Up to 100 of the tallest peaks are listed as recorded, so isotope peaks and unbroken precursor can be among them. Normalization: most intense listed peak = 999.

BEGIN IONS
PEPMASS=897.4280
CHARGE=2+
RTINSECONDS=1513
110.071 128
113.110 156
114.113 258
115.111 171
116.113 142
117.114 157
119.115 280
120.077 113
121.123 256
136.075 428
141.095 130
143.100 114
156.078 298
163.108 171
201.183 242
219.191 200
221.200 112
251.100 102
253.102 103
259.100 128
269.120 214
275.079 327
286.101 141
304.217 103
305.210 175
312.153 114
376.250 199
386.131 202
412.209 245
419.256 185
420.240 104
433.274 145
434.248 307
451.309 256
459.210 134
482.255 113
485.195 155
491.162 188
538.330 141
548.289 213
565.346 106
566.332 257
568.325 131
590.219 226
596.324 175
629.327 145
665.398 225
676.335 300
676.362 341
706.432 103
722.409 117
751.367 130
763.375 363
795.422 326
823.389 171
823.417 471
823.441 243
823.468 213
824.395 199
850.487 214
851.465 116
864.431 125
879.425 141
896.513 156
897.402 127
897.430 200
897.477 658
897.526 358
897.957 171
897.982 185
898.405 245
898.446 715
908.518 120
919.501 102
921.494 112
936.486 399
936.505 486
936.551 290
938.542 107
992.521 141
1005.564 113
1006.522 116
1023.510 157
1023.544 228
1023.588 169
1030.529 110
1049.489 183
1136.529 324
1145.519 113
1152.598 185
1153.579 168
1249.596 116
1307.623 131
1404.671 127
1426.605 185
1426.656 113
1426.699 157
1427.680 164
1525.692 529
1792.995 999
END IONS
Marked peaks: 1525.692: b10, 936.505: b5, 823.417: b4, 136.075: Imm-Y, 676.362: b3, 795.422: a4, 434.248: b1, 119.115: tag reporter, 114.113: tag reporter, 121.123: tag reporter, 1023.544: b6, 548.289: b2, 1152.598: b7, 305.210: whole tag, 115.111: tag reporter, 117.114: tag reporter, 113.110: tag reporter, 116.113: tag reporter, 1006.522: b6-NH3, 1426.656: b9, 251.100: y2-H2O
Assignment: (itraq8)-ENQFLSEC(cam)NVYS 99%
Mods: an iTRAQ 8-plex tag on the N-terminus and carbamidomethylation on C8; Chemical formula: C70[13C]7H116N19[15N]O27S; Monoisotopic mass: 1792.8245 Da; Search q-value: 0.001; Order taken from the database: C8-N9, Y11-S12

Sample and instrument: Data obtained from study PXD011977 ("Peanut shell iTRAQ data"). Taxonomy: Arachis hypogaea. Digestion enzyme: trypsin. The experiment used TripleTOF 5600 as its mass spectrometer.